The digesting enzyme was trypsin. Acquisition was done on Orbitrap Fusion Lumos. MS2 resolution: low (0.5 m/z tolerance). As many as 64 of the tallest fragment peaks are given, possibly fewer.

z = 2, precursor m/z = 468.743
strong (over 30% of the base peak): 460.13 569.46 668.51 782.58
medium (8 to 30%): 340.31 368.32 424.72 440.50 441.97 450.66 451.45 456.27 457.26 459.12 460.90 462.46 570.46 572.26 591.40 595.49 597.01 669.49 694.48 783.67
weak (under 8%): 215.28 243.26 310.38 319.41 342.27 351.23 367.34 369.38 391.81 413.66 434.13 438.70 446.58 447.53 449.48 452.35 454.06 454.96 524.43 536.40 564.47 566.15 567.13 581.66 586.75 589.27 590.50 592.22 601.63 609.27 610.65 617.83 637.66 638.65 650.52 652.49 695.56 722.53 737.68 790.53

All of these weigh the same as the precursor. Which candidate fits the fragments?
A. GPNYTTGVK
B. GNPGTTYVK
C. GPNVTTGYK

Candidate C: GPNVTTGYK. Matches (b and y ions) = 5 for A, 3 for B and 9 for C.

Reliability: firm, 99%
Peak assignments: 310.38 y_2, 340.31 a_4, 351.23 b_4-NH3, 367.34 y_3, 368.32 b_4, 369.38 b_4 isotope, 440.50 y_8++, 451.45 b_5-H2O or y_4-NH3, 460.13 parent-H2O++, 569.46 y_5, 570.46 b_6, 650.52 y_6-H2O, 668.51 y_6, 669.49 y_6 isotope, 782.58 y_7, 783.67 y_7 isotope, 790.53 b_8